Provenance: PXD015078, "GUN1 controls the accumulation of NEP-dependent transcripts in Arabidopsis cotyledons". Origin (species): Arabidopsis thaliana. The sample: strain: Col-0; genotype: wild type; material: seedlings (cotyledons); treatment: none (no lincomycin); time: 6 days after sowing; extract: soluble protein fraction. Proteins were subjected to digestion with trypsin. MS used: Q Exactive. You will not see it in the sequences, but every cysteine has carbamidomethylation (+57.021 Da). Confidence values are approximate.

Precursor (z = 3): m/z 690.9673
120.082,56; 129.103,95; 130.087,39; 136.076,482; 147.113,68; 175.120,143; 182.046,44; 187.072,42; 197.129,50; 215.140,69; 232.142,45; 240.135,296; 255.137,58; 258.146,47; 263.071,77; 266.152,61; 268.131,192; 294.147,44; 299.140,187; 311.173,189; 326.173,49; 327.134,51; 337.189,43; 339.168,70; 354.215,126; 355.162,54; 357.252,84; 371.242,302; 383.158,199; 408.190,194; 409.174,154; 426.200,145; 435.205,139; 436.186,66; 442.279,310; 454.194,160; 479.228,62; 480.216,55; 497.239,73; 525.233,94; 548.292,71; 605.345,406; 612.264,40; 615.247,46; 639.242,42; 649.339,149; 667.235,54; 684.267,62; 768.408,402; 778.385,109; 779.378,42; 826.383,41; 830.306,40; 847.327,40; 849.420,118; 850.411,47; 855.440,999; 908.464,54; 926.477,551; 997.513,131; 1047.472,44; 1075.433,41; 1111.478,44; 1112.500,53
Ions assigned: 147.113 y1, 435.205 y3, 548.292 y4, 649.339 y5, 778.385 y6, 849.420 y7, 1111.478 y9, 327.134 b2, 684.267 b6, 847.327 b7, 1075.433 b9, 129.103 y1-H2O, 130.087 y1-NH3, 258.146 y2-NH3, 667.235 b6-NH3, 830.306 b7-NH3, 299.140 a2, 136.076 immonium Y
Best candidate: YYGGNEYIDM[Oxidation]AETLCQK (confidence 0.99)
PTMs: oxidation on M10; Calculated mass: 2069.8710 Da; Mass error: +4.4 ppm; Intensity explained: 22%; Bonds covered: 11 of 16; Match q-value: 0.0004; Precursor neutral mass: 2069.880 Da; Order taken from the database: G3-E6, C15-Q16